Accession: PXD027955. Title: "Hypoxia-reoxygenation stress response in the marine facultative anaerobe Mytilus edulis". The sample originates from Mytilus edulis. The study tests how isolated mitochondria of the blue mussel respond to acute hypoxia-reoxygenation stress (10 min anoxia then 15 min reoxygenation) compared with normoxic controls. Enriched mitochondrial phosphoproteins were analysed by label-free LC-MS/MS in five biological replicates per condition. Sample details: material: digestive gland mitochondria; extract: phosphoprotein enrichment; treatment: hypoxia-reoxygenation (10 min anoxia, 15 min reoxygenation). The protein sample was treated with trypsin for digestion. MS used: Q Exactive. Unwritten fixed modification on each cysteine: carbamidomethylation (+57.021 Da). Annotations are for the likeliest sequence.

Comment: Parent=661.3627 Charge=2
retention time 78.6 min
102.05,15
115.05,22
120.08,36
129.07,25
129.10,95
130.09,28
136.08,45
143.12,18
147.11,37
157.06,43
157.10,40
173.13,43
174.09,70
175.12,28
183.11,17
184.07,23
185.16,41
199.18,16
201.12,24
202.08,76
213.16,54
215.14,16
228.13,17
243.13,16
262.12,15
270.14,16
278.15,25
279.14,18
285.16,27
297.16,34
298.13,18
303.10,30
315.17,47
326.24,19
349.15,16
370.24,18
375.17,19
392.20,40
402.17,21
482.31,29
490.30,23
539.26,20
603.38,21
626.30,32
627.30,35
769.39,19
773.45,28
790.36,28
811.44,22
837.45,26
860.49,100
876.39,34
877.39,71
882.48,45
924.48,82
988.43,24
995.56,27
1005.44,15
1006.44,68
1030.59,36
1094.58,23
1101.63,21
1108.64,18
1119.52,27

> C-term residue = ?
Arginine (R)

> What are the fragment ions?
175.12 y1 +R | 490.30 y4 +TLT | 603.38 y5 +L | 837.45 y7 +SM[+15.9949] | 924.48 y8 +S | 1094.58 y10 +GI | 157.10 b2 +GV | 228.13 b3 +A | 285.16 b4 +G | 773.45 y7-CH4SO | 860.49 y8-CH4SO | 1030.59 y10-CH4SO | 129.10 a2

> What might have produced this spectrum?
GVAGISSM[+15.9949]LTLTR (confidence 0.99)
Probable second peptide in the scan: NSLESYSFNMK/2 at m/z 660.30, with 147.11 y1 | 202.08 b2 | 278.15 y2 | 315.17 b3 | 392.20 y3 | 539.26 y4 | 626.30 y5 | 876.39 y7 | 1005.44 y8